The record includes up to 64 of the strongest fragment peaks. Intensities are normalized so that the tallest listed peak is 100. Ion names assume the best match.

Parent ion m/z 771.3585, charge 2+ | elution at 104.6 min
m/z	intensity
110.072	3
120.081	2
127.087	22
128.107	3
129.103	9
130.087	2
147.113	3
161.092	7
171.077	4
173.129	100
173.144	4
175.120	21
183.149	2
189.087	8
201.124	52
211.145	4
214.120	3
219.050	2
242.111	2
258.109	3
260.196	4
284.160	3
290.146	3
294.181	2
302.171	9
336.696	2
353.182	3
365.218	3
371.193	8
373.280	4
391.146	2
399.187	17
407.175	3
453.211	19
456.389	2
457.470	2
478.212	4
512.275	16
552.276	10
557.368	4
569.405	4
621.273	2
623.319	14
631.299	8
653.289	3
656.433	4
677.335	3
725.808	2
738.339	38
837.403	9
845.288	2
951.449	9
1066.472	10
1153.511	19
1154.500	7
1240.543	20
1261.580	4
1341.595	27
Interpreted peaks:
175.120: y1+
290.146: y2+
453.211: y3+
552.276: y4+
623.319: y5+
738.339: y6+
837.403: y7+
951.449: y8+
1066.472: y9+
1153.511: y10+
1240.543: y11+
1341.595: y12+
201.124: b2+
302.171: b3+
284.160: b3-H2O+
371.193: b4-H2O+
173.129: a2+
161.092: int(TS-CO)
171.077: int(TS-H2O)
189.087: int(TS)
214.120: int(NV)
391.146: int(TSSD)
Interpretation: TVTSSDNVDAVYDR
Estimated confidence: confident, 99%
Runners-up: nothing close
Molecular formula: C63H100N18O27
Precursor mass error: +1.2 ppm
Matched intensity: 70%
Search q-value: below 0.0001
Observed mass: 1540.702 Da
Stretches of unproven order: T1-V2

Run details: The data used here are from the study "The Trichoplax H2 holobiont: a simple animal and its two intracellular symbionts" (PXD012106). organism=Trichoplax sp. H2. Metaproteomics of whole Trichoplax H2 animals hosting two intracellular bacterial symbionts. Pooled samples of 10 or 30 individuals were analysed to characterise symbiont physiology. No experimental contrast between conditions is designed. Experimental condition: material: whole animals. The proteins had been digested by trypsin. MS/MS on Q Exactive, fragmentation by HCD.